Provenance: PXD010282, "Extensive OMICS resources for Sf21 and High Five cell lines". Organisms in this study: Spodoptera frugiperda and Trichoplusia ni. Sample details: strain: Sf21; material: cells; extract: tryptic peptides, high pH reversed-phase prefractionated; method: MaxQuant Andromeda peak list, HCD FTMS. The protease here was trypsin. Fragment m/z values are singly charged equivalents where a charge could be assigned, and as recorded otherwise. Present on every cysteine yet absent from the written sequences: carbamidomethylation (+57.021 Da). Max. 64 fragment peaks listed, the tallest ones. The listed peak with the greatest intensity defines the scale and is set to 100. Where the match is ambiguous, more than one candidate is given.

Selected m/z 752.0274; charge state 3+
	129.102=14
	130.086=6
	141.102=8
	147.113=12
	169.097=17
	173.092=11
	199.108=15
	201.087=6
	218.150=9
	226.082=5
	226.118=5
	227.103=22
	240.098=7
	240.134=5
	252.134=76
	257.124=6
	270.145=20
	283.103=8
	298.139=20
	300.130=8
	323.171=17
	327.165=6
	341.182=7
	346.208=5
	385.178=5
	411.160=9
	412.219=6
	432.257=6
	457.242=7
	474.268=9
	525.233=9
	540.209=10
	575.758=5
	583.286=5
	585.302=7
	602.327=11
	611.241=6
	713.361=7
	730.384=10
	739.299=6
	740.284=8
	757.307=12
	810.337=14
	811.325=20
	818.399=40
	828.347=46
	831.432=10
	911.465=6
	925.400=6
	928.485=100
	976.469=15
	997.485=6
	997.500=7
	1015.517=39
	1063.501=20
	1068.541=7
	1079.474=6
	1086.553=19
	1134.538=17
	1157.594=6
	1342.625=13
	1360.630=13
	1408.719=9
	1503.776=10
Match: QNGQEAEAPATAASPTQQQQAK
Assignment confidence: 99%
Calculated mass: 2253.0622 Da
Share of listed intensity explained: 79%
Bonds covered: 16 of 21
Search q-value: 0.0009
Taxon: Spodoptera frugiperda
Observed mass: 2253.060 Da
Order not shown by the fragments: N2-G3, Q4-E7, A10-T11
Explained peaks: y1 +K at 147.113 | y2 +A at 218.150 | y3 +Q at 346.208 | y4 +Q at 474.268 | y5 +Q at 602.327 | y6 +Q at 730.384 | y7 +T at 831.432 | y8 +P at 928.485 | y9 +S at 1015.517 | y10 +A at 1086.553 | y11 +A at 1157.594 | y21(2+) at 1063.501 | b3 +QNG at 300.130 | b7 at 757.307 | b8 +A at 828.347 | b9 +P at 925.400 | y1-18 at 129.102 | y1-17 at 130.086 | y4-17 at 457.242 | y5-17 at 585.302 | y6-17 at 713.361 | y8-17 at 911.465 | y9-18 at 997.500 | y10-18 at 1068.541 | y14-18 at 1408.719 | y20-18(2+) at 997.485 | b2-17 at 226.082 | b3-17 at 283.103 | b4-17 at 411.160 | b5-17 at 540.209 | b6-17 at 611.241 | b7-18 at 739.299 | b7-17 at 740.284 | b8-18 at 810.337 | b8-17 at 811.325 | b11-18 at 1079.474 | internal-AP-28 at 141.102 | internal-AP at 169.097 | internal-AT at 173.092 | internal-PT at 199.108 | internal-EA at 201.087 | internal-APA at 240.134 | internal-PAT-18 at 252.134 | internal-QQ at 257.124 | internal-PAT at 270.145 | internal-EAP at 298.139 | internal-PTQ at 327.165 | internal-APAT at 341.182 | internal-PATAA at 412.219 | internal-PTQQQ at 583.286